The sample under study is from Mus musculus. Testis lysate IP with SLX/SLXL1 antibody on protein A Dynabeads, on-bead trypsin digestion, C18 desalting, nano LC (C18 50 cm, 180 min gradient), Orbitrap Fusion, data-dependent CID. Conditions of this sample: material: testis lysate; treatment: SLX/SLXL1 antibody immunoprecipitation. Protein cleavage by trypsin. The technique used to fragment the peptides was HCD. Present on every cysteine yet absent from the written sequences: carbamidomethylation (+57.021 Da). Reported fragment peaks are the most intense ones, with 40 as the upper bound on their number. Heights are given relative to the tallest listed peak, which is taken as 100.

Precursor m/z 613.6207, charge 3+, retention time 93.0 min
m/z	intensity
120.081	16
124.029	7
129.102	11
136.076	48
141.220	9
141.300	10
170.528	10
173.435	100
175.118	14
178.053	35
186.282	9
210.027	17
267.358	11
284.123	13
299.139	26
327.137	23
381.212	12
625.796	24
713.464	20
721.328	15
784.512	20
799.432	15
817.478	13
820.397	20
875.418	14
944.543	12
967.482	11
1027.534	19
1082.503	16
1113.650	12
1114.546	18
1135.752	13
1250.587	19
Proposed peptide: YYYVPADFVECEKR (confidence 0.99)
Mods: only the fixed ones
Elemental formula: C85H119N19O25S
Calculated mass: 1837.8345 Da
From protein: Phosphorylase b kinase regulatory subunit beta (Phkb, Q7TSH2)
Position in protein: 401-414
Matched peaks: 120.081 immonium F, 136.076 immonium Y, 175.118 y1, 284.123 internal PAD, 299.139 a2, 327.137 b2, 625.796 y10++, 721.328 y5, 820.397 y6, 967.482 y7, 1082.503 y8, 1250.587 y10